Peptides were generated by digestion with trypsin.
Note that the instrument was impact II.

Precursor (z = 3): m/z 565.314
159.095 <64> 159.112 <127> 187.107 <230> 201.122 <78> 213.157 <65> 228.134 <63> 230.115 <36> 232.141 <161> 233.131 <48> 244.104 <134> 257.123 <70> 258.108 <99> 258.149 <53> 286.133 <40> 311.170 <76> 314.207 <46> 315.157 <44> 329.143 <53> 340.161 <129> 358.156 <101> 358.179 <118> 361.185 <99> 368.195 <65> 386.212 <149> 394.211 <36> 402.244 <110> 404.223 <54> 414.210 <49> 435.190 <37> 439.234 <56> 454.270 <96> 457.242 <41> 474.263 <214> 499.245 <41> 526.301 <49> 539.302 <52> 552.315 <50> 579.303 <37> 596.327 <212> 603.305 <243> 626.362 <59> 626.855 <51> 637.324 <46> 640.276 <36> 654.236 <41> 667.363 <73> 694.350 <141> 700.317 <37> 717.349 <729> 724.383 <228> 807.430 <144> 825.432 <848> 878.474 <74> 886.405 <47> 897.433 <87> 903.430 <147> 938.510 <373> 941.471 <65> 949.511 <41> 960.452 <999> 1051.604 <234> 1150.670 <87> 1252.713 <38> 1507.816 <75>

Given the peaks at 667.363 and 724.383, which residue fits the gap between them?
Peak-to-peak difference 57.020; matches glycine (G), residue mass 57.021.

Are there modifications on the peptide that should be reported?
No, none to report.

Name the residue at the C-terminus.
R, that is, arginine.

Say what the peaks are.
{"y2 +GR": 232.141, "y4 +GI": 402.244, "y5 +H": 539.302, "y6 +G": 596.327, "y7 +A": 667.363, "y8 +G": 724.383, "y9 +T": 825.432, "y10 +I": 938.510, "y11 +L": 1051.604, "y11++": 526.301, "y12 +V": 1150.670, "y13++ +T": 626.362, "y16 +AGQ": 1507.816, "b2 +SV": 187.107, "b3 +A": 258.149, "y6-NH3": 579.303, "y9-H2O": 807.430, "a2": 159.112, "int(TGA)": 230.115, "int(AGQ)": 257.123, "int(TVL)": 314.207}

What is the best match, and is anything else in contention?
SVAGQTVLITGAGHGIGR - almost certain
Probable co-eluting peptide: AVGWNELEGR, charge 2, m/z 565.78; its peaks: b3 228.134, y3 361.185, b4 414.210, y4 474.263, y5 603.305, y6 717.349, y7 903.430, y8 960.452